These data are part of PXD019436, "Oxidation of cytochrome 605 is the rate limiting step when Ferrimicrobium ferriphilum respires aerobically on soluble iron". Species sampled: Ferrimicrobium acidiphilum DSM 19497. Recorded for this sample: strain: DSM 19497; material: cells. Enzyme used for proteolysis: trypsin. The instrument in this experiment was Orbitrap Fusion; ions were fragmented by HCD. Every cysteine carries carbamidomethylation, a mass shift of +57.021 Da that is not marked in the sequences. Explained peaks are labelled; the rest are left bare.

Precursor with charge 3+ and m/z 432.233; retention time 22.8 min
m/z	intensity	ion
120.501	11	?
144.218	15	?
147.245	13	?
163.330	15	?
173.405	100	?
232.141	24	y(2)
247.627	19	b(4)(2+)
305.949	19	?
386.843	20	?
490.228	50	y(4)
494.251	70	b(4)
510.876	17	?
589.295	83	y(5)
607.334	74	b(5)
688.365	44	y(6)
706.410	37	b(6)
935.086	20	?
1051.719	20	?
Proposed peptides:
1. RHAEIVVEEGR | 0.99
Modifications: none | Molecular formula: C54H91N19O18 | Monoisotopic mass: 1293.6789 Da | Matched intensity: 62% | Cleavages seen: 5 of 10 | Protein: Oxoglutarate dehydrogenase inhibitor (odhI, A0A0D8FTU9) | Protein positions: 166-176 | Species: Ferrimicrobium acidiphilum | Order not shown by the fragments: R1-E4, G10-R11